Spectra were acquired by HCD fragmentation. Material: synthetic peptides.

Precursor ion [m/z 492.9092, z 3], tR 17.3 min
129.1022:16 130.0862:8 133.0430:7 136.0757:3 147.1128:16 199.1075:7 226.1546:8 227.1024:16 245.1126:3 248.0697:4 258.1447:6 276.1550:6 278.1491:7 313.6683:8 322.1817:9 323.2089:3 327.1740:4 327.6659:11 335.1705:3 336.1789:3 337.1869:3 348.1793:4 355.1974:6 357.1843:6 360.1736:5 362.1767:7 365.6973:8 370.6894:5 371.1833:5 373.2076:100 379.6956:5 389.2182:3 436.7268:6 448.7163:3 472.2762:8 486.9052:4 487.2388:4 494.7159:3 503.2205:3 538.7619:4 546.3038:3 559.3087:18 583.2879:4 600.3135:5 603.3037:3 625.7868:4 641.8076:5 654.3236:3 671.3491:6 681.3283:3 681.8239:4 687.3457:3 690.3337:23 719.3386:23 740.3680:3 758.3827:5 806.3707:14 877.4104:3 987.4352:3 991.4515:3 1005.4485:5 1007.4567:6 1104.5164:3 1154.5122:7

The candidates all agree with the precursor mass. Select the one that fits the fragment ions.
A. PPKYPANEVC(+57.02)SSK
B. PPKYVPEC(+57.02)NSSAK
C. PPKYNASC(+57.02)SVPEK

C fits best. Ion matches (b and y): 6 for A, 6 for B and 21 for C.

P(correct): 0.99
Fragment annotation: y1 (147.1128), y2 (276.1550), y3 (373.2076), y4 (472.2762), y5 (559.3087), y6 (719.3386), y6 2+ (360.1736), y7 (806.3707), y8 (877.4104), y9 (991.4515), y10 (1154.5122), y11 2+ (641.8076), y12 2+ (690.3337), b3 (323.2089), b5 (600.3135), b6 (671.3491), b6 2+ (336.1789), b7 (758.3827), b7 2+ (379.6956), b9 (1005.4485), b10 (1104.5164), y1-H2O (129.1022), y1-NH3 (130.0862), y2-H2O (258.1447), y3-H2O (355.1974), y12-H2O 2+ (681.3283), y12-NH3 2+ (681.8239), b5-NH3 (583.2879), b6-NH3 (654.3236), b6-H2O 2+ (327.1740), b6-NH3 2+ (327.6659), b7-H2O (740.3680), b7-H2O 2+ (370.6894), b7-NH3 2+ (371.1833), b9-H2O (987.4352), b9-NH3 2+ (494.7159), prec-H2O 3+ (486.9052), prec-NH3 3+ (487.2388), int(PE-CO) (199.1075), int(PK) (226.1546), int(PE) (227.1024), int(SC(+57.02)) (248.0697), int(PKY) (389.2182), immonium C(cam) (133.0430), immonium Y (136.0757)